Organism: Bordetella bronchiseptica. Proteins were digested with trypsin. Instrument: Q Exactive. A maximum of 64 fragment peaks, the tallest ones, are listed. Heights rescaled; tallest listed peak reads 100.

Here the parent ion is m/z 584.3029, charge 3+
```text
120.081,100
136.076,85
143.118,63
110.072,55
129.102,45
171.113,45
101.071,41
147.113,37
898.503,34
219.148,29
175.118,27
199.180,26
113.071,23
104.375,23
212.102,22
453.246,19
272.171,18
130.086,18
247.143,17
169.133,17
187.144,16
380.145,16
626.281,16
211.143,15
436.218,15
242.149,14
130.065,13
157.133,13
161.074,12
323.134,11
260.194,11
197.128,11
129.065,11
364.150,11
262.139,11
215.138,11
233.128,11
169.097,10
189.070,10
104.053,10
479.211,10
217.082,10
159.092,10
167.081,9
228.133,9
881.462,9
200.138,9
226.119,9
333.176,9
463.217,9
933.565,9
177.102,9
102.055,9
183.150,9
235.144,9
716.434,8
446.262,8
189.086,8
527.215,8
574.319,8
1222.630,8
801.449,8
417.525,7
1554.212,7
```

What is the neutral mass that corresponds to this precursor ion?
It comes to 1749.887 Da, via (m/z − 1.00728) × 3.

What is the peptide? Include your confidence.
VFTDYVQPNLQLADK
ID confidence: very strong, 99%

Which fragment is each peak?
{"101.07": "immonium Q", "120.08": "immonium F", "129.10": "y1-H2O", "130.09": "y1-NH3", "136.08": "immonium Y", "147.11": "y1", "219.15": "a2", "247.14": "b2", "262.14": "y2", "333.18": "y3", "364.15": "internal FTD", "380.15": "internal TDY", "446.26": "y4", "453.25": "internal QPNL", "463.22": "b4", "479.21": "internal TDYV", "527.22": "internal FTDY", "574.32": "y5", "626.28": "b5", "801.45": "y7", "881.46": "y8-NH3", "898.50": "y8"}

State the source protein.
Lipoprotein, YaeC family (L490_4343, A0ABR4RLN1), residues 56 to 70.